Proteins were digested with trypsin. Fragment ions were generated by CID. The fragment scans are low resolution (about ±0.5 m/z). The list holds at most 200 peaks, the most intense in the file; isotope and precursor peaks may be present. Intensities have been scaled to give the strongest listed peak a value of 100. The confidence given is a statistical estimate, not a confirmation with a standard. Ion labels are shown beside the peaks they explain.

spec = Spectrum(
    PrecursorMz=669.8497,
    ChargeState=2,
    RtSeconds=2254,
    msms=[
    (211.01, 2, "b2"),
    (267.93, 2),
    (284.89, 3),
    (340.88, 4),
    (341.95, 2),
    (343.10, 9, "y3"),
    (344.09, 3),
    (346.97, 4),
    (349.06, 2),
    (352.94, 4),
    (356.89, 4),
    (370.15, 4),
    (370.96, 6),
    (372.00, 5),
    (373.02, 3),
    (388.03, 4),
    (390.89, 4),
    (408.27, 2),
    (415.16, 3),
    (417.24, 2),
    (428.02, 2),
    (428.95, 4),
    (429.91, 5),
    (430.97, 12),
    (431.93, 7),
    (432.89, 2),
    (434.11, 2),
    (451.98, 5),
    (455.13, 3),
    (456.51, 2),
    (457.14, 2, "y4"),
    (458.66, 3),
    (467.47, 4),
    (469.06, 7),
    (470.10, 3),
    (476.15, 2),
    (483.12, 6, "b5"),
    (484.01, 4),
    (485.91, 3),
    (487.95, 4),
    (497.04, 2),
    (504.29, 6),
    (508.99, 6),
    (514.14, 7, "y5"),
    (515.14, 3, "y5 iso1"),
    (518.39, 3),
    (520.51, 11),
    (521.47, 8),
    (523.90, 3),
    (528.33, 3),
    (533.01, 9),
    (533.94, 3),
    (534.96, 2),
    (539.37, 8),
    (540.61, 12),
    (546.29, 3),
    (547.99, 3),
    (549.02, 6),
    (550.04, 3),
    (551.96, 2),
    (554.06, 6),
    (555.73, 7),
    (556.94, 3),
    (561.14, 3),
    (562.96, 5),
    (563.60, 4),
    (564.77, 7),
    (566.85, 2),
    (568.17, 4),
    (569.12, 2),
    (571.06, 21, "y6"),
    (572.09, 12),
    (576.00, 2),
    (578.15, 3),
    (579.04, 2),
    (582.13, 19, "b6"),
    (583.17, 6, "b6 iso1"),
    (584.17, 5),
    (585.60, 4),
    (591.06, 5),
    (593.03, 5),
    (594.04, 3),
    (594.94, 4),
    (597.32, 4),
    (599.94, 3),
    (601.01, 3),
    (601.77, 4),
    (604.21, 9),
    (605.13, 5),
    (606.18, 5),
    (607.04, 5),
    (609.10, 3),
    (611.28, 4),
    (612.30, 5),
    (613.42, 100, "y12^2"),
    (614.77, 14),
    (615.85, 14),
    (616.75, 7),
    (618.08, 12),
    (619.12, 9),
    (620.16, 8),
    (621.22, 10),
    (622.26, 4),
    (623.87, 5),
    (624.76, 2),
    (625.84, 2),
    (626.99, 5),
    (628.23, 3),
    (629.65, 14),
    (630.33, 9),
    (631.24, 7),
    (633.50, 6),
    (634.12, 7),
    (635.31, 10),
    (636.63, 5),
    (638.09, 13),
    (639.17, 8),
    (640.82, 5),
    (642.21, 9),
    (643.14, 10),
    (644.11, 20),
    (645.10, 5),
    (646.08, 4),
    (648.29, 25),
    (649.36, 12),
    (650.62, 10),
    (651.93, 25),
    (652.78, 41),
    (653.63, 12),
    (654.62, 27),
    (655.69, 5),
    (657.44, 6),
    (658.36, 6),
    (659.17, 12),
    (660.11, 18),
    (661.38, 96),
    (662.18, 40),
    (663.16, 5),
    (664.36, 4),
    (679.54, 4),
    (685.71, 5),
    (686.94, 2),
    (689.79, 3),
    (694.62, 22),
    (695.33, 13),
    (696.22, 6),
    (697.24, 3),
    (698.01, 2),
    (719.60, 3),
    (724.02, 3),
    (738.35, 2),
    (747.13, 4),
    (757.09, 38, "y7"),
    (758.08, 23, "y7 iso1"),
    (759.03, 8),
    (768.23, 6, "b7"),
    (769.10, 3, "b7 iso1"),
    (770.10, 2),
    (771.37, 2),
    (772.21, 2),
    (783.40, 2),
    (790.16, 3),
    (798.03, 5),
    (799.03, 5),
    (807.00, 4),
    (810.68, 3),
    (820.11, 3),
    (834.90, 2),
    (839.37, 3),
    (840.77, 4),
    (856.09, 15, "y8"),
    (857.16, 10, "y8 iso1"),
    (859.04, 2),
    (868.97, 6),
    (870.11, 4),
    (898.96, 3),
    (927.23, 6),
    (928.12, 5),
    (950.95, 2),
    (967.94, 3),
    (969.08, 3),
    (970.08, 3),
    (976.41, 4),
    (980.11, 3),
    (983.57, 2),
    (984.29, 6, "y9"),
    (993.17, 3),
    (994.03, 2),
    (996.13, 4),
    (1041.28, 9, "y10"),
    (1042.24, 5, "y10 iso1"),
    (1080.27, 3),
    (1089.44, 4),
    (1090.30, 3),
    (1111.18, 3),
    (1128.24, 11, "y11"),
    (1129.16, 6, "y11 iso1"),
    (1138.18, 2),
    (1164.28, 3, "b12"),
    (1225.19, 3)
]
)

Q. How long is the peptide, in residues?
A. 13 residues in total.

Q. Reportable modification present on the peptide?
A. None to report.

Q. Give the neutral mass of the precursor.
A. The m/z less the proton mass (1.00728), all multiplied by 2, is 1337.685 Da.

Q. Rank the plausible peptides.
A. IPSGQVWGGNPAR (almost certain)

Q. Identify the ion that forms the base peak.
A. m/z 613.42: y12^2, the last 12 residues (PSGQVWGGNPAR), charge 2+.

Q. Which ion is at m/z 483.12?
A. The peak at m/z 483.12 comes from b5, that is, the first 5 residues (IPSGQ), charge 1+.

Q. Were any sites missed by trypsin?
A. No missed sites.

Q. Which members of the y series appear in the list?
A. y3, y4, y5, y6, y7, y8, y9, y10, y11 and y12.